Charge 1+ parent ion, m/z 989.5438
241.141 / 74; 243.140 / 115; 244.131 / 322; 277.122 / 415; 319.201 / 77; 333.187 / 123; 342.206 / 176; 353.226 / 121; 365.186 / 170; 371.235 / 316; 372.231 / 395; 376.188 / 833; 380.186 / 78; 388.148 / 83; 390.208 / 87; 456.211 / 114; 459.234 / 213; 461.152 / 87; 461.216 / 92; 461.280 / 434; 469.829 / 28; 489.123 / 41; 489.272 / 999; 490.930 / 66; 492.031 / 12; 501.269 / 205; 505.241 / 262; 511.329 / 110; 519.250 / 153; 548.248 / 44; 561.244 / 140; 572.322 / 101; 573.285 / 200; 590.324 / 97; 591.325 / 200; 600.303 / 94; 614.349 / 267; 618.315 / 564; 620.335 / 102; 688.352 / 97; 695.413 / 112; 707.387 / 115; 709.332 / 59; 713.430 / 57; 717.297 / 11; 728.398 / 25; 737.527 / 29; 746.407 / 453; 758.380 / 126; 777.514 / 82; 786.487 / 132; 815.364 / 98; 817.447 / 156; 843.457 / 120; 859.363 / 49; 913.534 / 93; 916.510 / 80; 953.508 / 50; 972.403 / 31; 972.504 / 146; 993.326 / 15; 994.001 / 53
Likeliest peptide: FEVIEKPQ
Confidence: high
Modifications: none | Elemental formula: C46H72N10O14 | Calculated mass: 988.5229 Da | Mass error: +13.7 ppm | Share of listed intensity explained: 59% | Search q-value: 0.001 | Source protein: ATP synthase peripheral stalk subunit F6, mitochondrial (ATP5PF, P18859) | Taxon: Homo sapiens
Ions assigned:
241.141 / 74 ?; 243.140 / 115 ?; 244.131 / 322 y_2; 277.122 / 415 b_2; 319.201 / 77 ?; 333.187 / 123 ?; 342.206 / 176 int. EVI; 353.226 / 121 ?; 365.186 / 170 ?; 371.235 / 316 int. IEK; 372.231 / 395 y_3; 376.188 / 833 b_3; 380.186 / 78 ?; 388.148 / 83 ?; 390.208 / 87 ?; 456.211 / 114 ?; 459.234 / 213 ?; 461.152 / 87 ?; 461.216 / 92 ?; 461.280 / 434 a_4; 469.829 / 28 ?; 489.123 / 41 ?; 489.272 / 999 b_4; 490.930 / 66 ?; 492.031 / 12 ?; 501.269 / 205 y_4; 505.241 / 262 ?; 511.329 / 110 ?; 519.250 / 153 ?; 548.248 / 44 ?; 561.244 / 140 ?; 572.322 / 101 ?; 573.285 / 200 ?; 590.324 / 97 a_5; 591.325 / 200 ?; 600.303 / 94 b_5-H2O; 614.349 / 267 y_5; 618.315 / 564 b_5; 620.335 / 102 ?; 688.352 / 97 ?; 695.413 / 112 y_6-H2O; 707.387 / 115 ?; 709.332 / 59 ?; 713.430 / 57 y_6; 717.297 / 11 ?; 728.398 / 25 b_6-H2O; 737.527 / 29 ?; 746.407 / 453 b_6; 758.380 / 126 ?; 777.514 / 82 ?; 786.487 / 132 ?; 815.364 / 98 ?; 817.447 / 156 ?; 843.457 / 120 b_7; 859.363 / 49 ?; 913.534 / 93 ?; 916.510 / 80 ?; 953.508 / 50 ?; 972.403 / 31 ?; 972.504 / 146 precursor-NH3; 993.326 / 15 ?; 994.001 / 53 ?

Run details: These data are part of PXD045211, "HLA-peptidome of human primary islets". The origin of the sample is Homo sapiens. Conditions of this sample: material: pancreatic islets; clinical group: non-diabetic donor; treatment: none (untreated); extract: HLA class I-bound peptides (W6/32 immunoprecipitation). No protease was used to prepare these peptides. The measurements were made on timsTOF SCP.